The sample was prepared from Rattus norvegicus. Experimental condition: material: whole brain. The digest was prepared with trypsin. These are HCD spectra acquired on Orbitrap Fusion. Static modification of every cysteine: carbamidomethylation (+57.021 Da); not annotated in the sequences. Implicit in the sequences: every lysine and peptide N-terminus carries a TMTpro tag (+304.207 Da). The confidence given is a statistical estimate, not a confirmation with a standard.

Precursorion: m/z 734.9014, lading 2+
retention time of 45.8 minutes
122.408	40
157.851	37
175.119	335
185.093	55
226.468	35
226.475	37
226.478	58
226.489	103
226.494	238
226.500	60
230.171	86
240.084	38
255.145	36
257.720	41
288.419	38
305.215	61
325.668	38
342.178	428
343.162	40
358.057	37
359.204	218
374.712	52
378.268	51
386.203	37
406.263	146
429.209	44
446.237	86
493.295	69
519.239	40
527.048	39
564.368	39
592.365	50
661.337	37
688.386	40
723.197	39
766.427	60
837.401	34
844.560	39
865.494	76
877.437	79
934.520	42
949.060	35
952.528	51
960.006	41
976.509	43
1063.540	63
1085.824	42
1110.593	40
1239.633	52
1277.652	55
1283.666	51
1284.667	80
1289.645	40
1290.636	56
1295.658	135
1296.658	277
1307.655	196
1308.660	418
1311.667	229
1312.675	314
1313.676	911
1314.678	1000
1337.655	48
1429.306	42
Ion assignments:
175.119	y1
359.204	y3
446.237	y4
877.437	y9
976.509	y10
1063.540	y11
406.263	b1
493.295	b2
592.365	b3
766.427	b5
865.494	b6
952.528	b7
1110.593	b9
342.178	y3-NH3
429.209	y4-NH3
934.520	b7-H2O
378.268	a1
564.368	a3
343.162	int SASP
305.215	intact tag
Putative IDs:
#1 TSVSSVSASPSR (secure)
Mods: only the fixed ones
Elemental formula: C54[13C]7H106N16[15N]2O23
Calculated monoisotopic mass: 1467.7854 Da
Mass error: +2.0 ppm
Intensity explained: 27%
Bonds covered: 9 of 11
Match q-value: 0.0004
From protein: Neurofilament heavy polypeptide (Nefh, P16884)
Organism: Rattus norvegicus
Precursor neutral mass: 1467.788 Da